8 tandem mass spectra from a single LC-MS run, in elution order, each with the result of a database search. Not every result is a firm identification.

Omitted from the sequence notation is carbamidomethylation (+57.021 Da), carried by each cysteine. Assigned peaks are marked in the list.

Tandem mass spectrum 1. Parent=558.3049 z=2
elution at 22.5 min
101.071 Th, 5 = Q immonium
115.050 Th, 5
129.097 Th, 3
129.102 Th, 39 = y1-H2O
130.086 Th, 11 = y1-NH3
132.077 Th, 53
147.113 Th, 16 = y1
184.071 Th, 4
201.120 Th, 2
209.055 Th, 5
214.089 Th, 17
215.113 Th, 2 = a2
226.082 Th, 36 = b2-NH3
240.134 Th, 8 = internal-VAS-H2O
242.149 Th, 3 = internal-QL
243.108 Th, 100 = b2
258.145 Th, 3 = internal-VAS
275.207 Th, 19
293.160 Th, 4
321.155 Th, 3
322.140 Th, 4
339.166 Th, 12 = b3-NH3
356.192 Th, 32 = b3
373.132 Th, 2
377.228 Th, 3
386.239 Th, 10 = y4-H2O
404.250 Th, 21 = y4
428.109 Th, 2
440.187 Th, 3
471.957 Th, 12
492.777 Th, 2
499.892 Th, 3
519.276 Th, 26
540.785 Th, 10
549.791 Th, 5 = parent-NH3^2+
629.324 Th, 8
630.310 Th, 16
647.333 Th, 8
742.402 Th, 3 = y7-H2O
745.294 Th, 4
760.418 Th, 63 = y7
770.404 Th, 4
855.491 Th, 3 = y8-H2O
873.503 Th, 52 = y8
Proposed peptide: NQLENLVASK, 50% or other, 50%

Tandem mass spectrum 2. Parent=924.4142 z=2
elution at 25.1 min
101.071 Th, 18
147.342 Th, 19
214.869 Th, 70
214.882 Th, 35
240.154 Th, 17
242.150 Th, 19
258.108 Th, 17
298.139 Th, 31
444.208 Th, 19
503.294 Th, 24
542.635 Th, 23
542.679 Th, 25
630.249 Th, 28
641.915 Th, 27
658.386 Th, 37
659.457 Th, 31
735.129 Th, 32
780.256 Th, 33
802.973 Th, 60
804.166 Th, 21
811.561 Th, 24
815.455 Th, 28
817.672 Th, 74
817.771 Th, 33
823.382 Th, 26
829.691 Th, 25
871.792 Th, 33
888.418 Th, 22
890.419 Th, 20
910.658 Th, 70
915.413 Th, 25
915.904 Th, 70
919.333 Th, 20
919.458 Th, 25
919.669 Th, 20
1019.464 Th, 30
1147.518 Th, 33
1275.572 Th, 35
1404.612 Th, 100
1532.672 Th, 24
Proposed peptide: unassigned

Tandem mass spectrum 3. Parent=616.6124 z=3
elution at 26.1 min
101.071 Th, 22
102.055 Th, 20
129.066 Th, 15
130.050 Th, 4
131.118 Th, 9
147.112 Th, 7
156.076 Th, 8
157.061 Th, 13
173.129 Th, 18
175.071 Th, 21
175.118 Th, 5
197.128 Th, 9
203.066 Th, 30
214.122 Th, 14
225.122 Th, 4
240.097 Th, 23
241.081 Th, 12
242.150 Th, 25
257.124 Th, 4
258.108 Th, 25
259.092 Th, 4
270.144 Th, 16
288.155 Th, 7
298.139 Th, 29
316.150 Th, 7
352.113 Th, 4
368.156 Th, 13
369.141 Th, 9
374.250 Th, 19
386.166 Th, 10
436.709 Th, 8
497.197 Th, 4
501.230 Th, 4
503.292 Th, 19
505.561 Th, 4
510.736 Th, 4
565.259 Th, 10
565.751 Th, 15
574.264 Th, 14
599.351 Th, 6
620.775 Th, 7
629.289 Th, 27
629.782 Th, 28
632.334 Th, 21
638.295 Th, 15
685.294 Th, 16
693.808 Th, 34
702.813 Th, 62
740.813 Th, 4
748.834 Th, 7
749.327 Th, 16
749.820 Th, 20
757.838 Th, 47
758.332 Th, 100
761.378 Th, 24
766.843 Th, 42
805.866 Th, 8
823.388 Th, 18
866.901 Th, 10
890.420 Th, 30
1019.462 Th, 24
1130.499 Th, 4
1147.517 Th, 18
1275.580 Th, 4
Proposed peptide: unassigned

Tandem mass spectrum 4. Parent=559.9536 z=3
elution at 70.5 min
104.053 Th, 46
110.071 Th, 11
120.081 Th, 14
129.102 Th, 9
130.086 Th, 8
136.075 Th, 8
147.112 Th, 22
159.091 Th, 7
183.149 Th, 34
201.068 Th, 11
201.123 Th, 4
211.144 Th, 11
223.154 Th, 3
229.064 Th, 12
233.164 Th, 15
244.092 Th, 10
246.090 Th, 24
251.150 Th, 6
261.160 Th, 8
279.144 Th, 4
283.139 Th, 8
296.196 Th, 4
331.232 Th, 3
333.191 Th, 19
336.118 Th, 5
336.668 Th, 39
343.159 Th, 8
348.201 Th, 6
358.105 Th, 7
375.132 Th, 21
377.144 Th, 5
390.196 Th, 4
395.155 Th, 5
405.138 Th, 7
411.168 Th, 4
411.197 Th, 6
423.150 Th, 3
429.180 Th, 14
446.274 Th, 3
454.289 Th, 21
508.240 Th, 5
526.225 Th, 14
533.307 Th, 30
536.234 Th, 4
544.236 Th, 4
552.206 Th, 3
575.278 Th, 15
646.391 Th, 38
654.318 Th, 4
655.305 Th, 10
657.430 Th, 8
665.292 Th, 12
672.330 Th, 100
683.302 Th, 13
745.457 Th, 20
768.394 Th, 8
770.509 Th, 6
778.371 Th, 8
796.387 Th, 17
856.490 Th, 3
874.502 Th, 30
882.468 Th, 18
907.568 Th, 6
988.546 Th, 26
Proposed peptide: none found
Some peaks fit a peptide that may have been co-isolated: MNEVISLWK, charge 2, m/z 560.30; its peaks: 147.11 [y1] | 246.09 [b2] | 333.19 [y2] | 375.13 [b3] | 446.27 [y3] | 533.31 [y4] | 646.39 [y5] | 745.46 [y6] | 874.50 [y7] | 988.55 [y8]

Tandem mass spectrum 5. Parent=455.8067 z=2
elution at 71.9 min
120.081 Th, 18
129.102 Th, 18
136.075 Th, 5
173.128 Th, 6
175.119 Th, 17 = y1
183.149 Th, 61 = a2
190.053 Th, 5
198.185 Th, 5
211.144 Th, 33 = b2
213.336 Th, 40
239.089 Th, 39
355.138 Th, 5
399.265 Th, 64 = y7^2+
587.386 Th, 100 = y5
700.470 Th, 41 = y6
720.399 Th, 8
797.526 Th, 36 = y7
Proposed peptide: IPISLVLR, 85% or other, 15%

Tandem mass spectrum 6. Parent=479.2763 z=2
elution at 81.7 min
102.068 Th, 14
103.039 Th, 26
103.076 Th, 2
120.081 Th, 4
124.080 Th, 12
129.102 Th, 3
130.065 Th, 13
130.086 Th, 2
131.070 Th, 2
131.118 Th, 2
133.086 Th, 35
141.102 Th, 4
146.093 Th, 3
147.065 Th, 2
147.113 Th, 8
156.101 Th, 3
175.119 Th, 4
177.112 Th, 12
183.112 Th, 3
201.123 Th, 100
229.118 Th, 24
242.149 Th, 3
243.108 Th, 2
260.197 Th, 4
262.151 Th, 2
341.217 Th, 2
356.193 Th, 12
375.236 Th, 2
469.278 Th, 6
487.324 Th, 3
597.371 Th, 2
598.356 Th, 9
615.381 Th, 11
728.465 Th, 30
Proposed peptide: none found

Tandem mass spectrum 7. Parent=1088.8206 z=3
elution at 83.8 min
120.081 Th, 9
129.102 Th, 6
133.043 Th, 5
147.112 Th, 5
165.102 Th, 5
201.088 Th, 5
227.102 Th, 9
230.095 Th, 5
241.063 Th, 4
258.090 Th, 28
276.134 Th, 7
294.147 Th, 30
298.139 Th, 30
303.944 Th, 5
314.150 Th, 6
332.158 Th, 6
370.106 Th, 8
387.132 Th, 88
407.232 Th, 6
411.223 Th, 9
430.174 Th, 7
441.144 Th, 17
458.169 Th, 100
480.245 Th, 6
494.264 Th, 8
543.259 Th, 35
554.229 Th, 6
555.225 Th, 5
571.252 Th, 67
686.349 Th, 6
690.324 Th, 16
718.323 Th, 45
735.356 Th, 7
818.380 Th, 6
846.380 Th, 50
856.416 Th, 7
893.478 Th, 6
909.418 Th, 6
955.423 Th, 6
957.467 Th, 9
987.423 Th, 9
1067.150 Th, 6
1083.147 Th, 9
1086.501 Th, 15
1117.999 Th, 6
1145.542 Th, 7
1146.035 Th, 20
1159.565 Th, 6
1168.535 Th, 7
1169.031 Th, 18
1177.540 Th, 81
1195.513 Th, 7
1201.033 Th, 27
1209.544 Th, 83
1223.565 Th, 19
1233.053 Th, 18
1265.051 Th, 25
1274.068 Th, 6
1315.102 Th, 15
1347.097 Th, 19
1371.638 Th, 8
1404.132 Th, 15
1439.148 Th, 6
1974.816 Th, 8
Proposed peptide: no reliable match

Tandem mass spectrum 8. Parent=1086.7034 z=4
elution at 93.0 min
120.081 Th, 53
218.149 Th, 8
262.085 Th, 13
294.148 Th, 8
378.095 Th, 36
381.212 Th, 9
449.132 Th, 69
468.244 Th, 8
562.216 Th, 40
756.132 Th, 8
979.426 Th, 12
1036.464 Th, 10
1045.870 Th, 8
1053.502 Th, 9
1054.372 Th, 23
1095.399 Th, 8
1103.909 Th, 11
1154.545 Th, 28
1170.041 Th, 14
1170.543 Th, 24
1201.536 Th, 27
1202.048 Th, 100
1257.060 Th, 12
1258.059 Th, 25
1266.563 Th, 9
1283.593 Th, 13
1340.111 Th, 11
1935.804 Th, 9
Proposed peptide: no reliable match

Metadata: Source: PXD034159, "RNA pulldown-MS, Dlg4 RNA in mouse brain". The material is from Mus musculus. Sample details: material: brain lysate; extract: RNA pulldown eluate (biotin elution). The protease used was trypsin. Mass spectrometer used: Q Exactive HF.